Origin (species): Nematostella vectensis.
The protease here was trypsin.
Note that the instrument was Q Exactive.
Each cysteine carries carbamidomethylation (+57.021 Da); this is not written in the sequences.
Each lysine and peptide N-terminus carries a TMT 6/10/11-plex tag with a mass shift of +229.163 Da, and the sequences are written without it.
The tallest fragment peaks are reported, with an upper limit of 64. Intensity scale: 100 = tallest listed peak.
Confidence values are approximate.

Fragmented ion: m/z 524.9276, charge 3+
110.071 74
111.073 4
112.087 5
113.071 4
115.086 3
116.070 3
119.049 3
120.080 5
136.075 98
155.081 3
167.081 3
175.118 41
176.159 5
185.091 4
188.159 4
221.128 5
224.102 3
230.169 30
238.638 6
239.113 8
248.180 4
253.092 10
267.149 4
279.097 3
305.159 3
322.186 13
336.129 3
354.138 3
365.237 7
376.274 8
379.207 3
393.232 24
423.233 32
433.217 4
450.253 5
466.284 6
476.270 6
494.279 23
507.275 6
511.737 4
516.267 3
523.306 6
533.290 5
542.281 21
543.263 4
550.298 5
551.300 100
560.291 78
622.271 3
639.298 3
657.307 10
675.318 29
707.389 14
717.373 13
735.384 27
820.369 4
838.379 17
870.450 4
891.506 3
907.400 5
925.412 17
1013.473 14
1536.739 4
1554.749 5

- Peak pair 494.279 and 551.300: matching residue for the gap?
  Taking the difference yields 57.021, in agreement with glycine (G), residue mass 57.021.

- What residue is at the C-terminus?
  Arginine, symbol R.

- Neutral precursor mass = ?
  Neutral mass: 1571.761 Da; formula: (m/z − 1.00728) × 3.

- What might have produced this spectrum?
  YTGPSYDHTFR
Confidence in the match: high, 99%

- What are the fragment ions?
  110.071	H immonium
111.073	H immonium+i
112.087	R-17 immonium
120.080	F immonium
136.075	Y immonium
155.081	internal GP
167.081	internal PS-18
175.118	y1
185.091	internal PS
230.169	tag ion
239.113	internal HT
253.092	internal DH
279.097	internal YD
305.159	y2-17
322.186	y2
336.129	internal DHT-18
354.138	internal DHT
365.237	a1
393.232	b1
423.233	y3
466.284	a2
476.270	b2-18
494.279	b2
511.737	y8(2+)
523.306	a3
533.290	b3-18
542.281	y4-18
543.263	y4-17
551.300	b3
560.291	y4
657.307	y5-18
675.318	y5
707.389	a5
717.373	b5-18
735.384	b5
820.369	y6-18
838.379	y6
907.400	y7-18
925.412	y7
1013.473	b7

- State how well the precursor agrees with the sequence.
  The deviation from the calculated m/z of 524.9263 is +2.4 ppm.

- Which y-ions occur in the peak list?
  y1, y2, y3, y4, y5, y6, y7 and y8.

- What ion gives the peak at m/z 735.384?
  What appears at m/z 735.384 is b5, namely the first 5 residues (YTGPS), charge 1+.

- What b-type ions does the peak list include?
  b1, b2, b3, b5 and b7.